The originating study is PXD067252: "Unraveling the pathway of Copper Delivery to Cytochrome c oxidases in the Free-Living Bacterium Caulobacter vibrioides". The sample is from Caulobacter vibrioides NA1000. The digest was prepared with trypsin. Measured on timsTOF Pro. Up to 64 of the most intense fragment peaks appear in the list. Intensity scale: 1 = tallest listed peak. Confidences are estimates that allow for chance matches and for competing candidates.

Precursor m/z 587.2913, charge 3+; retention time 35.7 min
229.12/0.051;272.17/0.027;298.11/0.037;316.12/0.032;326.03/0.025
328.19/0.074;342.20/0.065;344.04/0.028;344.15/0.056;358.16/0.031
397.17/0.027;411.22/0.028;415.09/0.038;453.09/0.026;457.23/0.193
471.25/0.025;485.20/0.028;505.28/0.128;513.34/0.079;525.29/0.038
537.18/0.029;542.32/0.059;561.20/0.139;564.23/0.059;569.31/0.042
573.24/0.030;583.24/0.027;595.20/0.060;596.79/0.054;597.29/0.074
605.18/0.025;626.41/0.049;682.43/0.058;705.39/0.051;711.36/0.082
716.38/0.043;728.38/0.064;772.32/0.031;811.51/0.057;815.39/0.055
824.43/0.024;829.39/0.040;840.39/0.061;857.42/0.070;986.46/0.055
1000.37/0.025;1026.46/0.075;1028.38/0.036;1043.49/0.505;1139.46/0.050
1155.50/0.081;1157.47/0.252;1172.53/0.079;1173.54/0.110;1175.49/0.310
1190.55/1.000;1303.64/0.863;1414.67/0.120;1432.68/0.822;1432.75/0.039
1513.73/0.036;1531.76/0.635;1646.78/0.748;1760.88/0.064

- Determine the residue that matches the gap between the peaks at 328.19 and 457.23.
  A gap of 129.04 fits glutamate (E), residue mass 129.04.

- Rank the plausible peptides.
  LDVELFGEEGEGGRPR (0.99)

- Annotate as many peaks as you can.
  272.17 is y2 | 542.32 is y5 | 728.38 is y7 | 857.42 is y8 | 986.46 is y9 | 1043.49 is y10 | 1190.55 is y11 | 1303.64 is y12 | 1432.68 is y13 | 1531.76 is y14 | 1646.78 is y15 | 229.12 is b2 | 328.19 is b3 | 457.23 is b4 | 525.29 is y5-NH3 | 711.36 is y7-NH3 | 840.39 is y8-NH3 | 1026.46 is y10-NH3 | 1172.53 is y11-H2O | 1173.54 is y11-NH3 | 1414.67 is y13-H2O | 1513.73 is y14-H2O | 298.11 is int. GEE-H2O | 316.12 is int. GEE | 342.20 is int. VEL | 344.15 is int. DVE

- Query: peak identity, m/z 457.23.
  m/z 457.23 is b4: the first 4 residues (LDVE), charge 1+.

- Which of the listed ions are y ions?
  y2, y5, y7, y8, y9, y10, y11, y12, y13, y14 and y15.